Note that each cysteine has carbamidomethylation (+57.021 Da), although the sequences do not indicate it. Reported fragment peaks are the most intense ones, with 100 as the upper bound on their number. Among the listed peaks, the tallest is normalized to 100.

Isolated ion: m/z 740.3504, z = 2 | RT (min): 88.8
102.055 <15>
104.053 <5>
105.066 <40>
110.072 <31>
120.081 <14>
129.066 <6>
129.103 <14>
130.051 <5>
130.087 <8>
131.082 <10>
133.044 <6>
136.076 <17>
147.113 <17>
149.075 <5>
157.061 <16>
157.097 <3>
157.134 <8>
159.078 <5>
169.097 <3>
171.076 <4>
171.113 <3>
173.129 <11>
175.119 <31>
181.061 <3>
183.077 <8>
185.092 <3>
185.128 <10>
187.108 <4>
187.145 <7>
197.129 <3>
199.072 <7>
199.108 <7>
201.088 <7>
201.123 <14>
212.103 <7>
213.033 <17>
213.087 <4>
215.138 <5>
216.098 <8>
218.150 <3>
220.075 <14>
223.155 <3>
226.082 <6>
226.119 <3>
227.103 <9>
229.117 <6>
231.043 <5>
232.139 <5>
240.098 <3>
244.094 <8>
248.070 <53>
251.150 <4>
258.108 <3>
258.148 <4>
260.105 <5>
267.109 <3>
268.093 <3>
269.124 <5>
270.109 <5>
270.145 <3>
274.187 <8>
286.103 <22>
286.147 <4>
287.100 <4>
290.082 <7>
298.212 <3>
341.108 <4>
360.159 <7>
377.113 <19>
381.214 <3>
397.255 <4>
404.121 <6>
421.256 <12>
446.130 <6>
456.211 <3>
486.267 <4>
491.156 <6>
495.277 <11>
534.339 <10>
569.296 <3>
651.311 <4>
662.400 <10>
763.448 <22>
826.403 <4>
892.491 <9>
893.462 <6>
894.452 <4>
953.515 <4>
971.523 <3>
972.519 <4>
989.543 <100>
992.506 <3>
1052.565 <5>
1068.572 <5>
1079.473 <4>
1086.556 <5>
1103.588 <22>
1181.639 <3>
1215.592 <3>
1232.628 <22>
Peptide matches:
1) SCENPETQLFVR, probability 99%
Modified residues: only the fixed ones
Mass error: +2.6 ppm
Intensity explained: 50%
Source protein: Eukaryotic translation initiation factor 5 (C37C3.2, Q22918)
Protein positions: 101-112
Species: Caenorhabditis elegans
Observed mass: 1478.686 Da
Peaks accounted for: 175.119: y1+ | 274.187: y2+ | 421.256: y3+ | 534.339: y4+ | 662.400: y5+ | 763.448: y6+ | 892.491: y7+ | 989.543: y8+ | 495.277: y8++ | 1103.588: y9+ | 1232.628: y10+ | 248.070: b2+ | 377.113: b3+ | 491.156: b4+ | 971.523: y8-H2O+ | 972.519: y8-NH3+ | 486.267: y8-H2O++ | 1086.556: y9-NH3+ | 1215.592: y10-NH3+ | 220.075: a2+ | 199.108: int. PE-CO | 212.103: int. NP | 216.098: int. EN-CO | 226.082: int. EN-H2O | 227.103: int. PE | 244.094: int. EN | 290.082: int. CE | 404.121: int. CEN | 456.211: int. PETQ | 569.296: int. PETQL | 102.055: E immonium | 120.081: F immonium | 133.044: C(cam) immonium

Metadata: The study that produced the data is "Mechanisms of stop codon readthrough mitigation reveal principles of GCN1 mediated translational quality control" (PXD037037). The study covers Caenorhabditis elegans and Homo sapiens. Enzyme: trypsin. The instrument was Q Exactive HF, and the fragmentation method was HCD.